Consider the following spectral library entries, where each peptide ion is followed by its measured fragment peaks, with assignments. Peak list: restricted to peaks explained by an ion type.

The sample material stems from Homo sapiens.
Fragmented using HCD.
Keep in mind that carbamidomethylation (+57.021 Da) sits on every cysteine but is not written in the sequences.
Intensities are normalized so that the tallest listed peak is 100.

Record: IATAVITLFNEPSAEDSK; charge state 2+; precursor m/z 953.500
<peaks>
129.103(2.9) [y1-H2O]
147.113(4.5) [y1]
171.114(2.7) [internal AV]
173.092(5.3) [internal AT]
185.129(7.4) [b2]
213.160(4.0) [internal VI]
215.139(3.0) [internal IT]
234.146(4.3) [y2]
254.151(3.9) [internal TAV-H2O]
268.167(17.0) [b3-H2O]
272.162(4.9) [internal TAV]
284.196(3.8) [internal AVI]
286.177(14.9) [b3]
339.203(25.8) [b4-H2O]
343.200(35.6) [internal ATAV]
349.173(16.2) [y3]
357.214(26.6) [b4]
385.246(11.6) [internal TAVI]
428.288(18.3) [a5]
438.274(22.3) [b5-H2O]
456.283(51.0) [b5]
478.214(4.6) [y4]
500.199(14.9) [internal PSAED]
549.258(5.8) [y5]
551.358(5.9) [b6-H2O]
569.362(7.2) [b6]
652.405(20.7) [b7-H2O]
715.333(6.5) [y7-H2O]
733.338(100.0) [y7]
765.492(7.4) [b8-H2O]
862.382(14.1) [y8]
976.420(40.9) [y9]
1123.494(81.1) [y10]
1236.579(36.1) [y11]
1337.624(64.0) [y12]
1450.709(45.9) [y13]
1549.790(6.4) [y14]
</peaks>
Match confidence: 99%